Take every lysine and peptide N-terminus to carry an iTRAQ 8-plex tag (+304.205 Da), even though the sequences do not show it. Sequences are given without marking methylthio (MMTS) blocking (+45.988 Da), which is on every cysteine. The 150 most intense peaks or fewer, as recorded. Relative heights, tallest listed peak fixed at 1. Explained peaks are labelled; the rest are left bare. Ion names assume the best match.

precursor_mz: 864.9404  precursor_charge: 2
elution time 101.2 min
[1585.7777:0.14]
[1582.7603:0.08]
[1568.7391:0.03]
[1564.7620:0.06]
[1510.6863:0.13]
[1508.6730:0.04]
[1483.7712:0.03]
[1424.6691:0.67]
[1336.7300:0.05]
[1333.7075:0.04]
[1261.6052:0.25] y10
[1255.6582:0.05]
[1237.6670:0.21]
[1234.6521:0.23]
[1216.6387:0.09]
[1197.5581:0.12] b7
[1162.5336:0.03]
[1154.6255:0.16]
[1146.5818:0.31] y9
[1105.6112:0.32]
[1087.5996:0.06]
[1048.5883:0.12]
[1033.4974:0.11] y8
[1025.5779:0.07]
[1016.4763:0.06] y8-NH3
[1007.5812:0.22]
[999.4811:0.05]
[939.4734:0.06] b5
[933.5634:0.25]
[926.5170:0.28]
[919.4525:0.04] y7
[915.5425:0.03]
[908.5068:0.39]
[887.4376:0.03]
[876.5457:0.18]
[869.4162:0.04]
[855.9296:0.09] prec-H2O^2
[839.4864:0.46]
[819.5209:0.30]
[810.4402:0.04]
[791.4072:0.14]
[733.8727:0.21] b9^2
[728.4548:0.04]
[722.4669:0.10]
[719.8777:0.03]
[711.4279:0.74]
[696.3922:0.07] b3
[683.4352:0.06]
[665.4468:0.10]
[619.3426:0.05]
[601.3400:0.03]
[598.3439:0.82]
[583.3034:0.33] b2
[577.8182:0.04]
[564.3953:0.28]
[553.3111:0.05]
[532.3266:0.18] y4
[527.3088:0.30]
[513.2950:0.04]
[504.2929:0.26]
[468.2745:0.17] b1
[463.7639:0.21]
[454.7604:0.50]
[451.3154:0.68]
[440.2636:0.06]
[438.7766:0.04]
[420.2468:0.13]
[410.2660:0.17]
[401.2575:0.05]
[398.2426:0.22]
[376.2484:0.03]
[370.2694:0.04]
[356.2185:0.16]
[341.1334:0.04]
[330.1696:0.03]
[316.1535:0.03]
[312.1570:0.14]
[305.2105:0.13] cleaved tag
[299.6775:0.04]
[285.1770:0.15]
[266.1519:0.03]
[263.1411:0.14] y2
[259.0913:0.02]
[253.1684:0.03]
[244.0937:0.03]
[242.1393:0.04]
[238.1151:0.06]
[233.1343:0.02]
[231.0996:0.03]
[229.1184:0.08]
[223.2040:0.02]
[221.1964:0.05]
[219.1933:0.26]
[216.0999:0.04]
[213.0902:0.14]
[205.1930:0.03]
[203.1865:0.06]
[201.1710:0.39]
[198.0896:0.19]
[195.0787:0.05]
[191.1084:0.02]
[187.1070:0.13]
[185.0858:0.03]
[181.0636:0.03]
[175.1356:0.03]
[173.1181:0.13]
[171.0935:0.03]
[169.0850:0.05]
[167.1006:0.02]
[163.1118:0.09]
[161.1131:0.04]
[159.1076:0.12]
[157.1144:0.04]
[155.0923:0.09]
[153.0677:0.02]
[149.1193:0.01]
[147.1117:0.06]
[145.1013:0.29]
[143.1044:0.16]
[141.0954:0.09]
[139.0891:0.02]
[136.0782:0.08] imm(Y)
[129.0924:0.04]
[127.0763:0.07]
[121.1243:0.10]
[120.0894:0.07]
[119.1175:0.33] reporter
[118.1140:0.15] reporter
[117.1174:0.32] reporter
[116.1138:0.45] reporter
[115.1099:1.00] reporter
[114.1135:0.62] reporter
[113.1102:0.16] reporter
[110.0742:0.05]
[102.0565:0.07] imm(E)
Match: YDINEEELRPF [strong, 90%]
Modifications: only the fixed ones
Chemical formula: C71[13C]7H117N18[15N]O25
Error: -0.6 ppm
Explained intensity: 28%
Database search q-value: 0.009
Precursor neutral mass: 1727.866 Da
Residues whose order the peaks leave open: L8-R9, P10-F11

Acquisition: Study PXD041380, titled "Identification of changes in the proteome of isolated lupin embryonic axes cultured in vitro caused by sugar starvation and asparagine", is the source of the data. Organisms in this study: Lupinus albus and Lupinus mutabilis. The study asks how sugar starvation and asparagine feeding change the proteome of lupin embryonic axes, with a focus on lipid breakdown, peroxisomes and autophagy. Embryonic axes of white lupin and Andean lupin were isolated from imbibed seeds and cultured for 96 h in the dark on Heller medium with or without 60 mM sucrose, each with or without 35 mM asparagine. Proteins were compared by multiplexed iTRAQ labelling in three independent experiments. The sample: material: embryonic axes; time: 96 h in vitro culture; medium: Heller medium. Cleaved with trypsin. Recorded on Q Exactive.